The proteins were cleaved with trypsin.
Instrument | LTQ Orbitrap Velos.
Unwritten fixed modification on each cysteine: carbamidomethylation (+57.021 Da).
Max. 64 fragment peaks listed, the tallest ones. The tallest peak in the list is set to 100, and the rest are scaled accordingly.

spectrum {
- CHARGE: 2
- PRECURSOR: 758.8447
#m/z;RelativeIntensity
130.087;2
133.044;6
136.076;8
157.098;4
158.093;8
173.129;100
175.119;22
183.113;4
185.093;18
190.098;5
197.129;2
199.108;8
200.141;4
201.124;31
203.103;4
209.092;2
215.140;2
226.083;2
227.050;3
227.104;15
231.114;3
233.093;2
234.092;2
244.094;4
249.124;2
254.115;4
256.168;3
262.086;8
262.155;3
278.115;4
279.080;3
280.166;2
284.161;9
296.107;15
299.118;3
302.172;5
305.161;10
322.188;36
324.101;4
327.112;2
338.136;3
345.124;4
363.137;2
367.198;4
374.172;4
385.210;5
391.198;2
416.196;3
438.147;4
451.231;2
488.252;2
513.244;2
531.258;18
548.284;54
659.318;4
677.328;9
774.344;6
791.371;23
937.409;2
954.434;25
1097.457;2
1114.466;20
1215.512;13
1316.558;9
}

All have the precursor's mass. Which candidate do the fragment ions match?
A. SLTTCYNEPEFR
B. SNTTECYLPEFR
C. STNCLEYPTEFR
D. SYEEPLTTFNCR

Option: A; peptide: SLTTCYNEPEFR. How many b and y ions match? 12 for A, 4 for B, 3 for C and 1 for D.

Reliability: 99%
Peak annotations: [(175.119, "y1"), (322.188, "y2"), (451.231, "y3"), (548.284, "y4"), (677.328, "y5"), (791.371, "y6"), (954.434, "y7"), (1114.466, "y8"), (1215.512, "y9"), (1316.558, "y10"), (201.124, "b2"), (302.172, "b3"), (158.093, "y1-NH3"), (305.161, "y2-NH3"), (531.258, "y4-NH3"), (659.318, "y5-H2O"), (774.344, "y6-NH3"), (937.409, "y7-NH3"), (183.113, "b2-H2O"), (284.161, "b3-H2O"), (385.210, "b4-H2O"), (173.129, "a2"), (185.093, "internal-TT-H2O"), (197.129, "internal-LT-H2O"), (199.108, "internal-EP-CO"), (203.103, "internal-TT"), (209.092, "internal-EP-H2O"), (215.140, "internal-LT"), (226.083, "internal-NE-H2O"), (227.104, "internal-EP"), (234.092, "internal-TC-CO"), (244.094, "internal-NE"), (262.086, "internal-TC"), (278.115, "internal-YN"), (296.107, "internal-CY-CO"), (324.101, "internal-CY"), (345.124, "internal-TTC-H2O"), (363.137, "internal-TTC"), (374.172, "internal-PEF"), (438.147, "internal-CYN"), (133.044, "imm C(cam)"), (136.076, "imm Y")]